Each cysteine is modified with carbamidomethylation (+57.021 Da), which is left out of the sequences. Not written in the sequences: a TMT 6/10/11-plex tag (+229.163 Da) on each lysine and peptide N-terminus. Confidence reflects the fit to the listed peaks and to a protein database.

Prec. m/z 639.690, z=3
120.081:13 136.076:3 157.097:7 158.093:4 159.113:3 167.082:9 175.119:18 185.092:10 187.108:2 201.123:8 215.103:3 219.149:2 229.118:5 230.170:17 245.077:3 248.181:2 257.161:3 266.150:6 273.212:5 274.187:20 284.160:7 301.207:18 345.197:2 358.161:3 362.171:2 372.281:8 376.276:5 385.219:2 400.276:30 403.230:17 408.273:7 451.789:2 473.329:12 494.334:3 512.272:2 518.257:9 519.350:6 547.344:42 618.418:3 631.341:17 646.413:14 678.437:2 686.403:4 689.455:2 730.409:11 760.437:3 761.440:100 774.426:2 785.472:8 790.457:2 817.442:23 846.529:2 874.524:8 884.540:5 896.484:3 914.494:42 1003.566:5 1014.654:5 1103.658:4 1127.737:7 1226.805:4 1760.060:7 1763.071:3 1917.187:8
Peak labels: 175.119 -> y1 +R, 274.187 -> y2 +V, 403.230 -> y3 +E, 518.257 -> y4 +D, 631.341 -> y5 +I, 730.409 -> y6 +V, 817.442 -> y7 +S, 914.494 -> y8 +P, 301.207 -> b1 +A, 400.276 -> b2 +V, 547.344 -> b3 +F, 646.413 -> b4 +V, 761.440 -> b5 +D, 874.524 -> b6 +L, 1003.566 -> b7 +E, 158.093 -> y1-NH3, 257.161 -> y2-NH3, 385.219 -> y3-H2O, 896.484 -> y8-H2O, 273.212 -> a1, 372.281 -> a2, 519.350 -> a3, 618.418 -> a4, 846.529 -> a6, 157.097 -> internal PS-CO, 159.113 -> internal SV-CO, 167.082 -> internal PS-H2O, 185.092 -> internal PS, 187.108 -> internal SV, 201.123 -> internal DL-CO, 215.103 -> internal VD, 229.118 -> internal DL, 245.077 -> internal DE, 266.150 -> internal PSV-H2O, 284.160 -> internal PSV, 358.161 -> internal DLE, 362.171 -> internal FVD, 512.272 -> internal PSVID, 120.081 -> imm F, 230.170 -> intact tag
Possible sequences:
- AVFVDLEPSVIDEVR [99%]
Mods: only the fixed ones
Elemental formula: C84[13C]4H142N19[15N]O27
Calculated mass: 1916.0458 Da
Intensity explained: 83%
Bonds covered: 14 of 14
Order not fixed by the main ion series: none

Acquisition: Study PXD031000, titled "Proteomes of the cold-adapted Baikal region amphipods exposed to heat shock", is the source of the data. Recorded for this sample: organism: Eulimnogammarus cyaneus; material: whole body; mixed conditions: heat shock (24.6 °C, 24 h), control 6 °C before and after exposition, pooled reference. Proteins were digested with trypsin. Acquisition instrument: Q Exactive. The software merged each recognised isotope cluster into one peak at charge 1.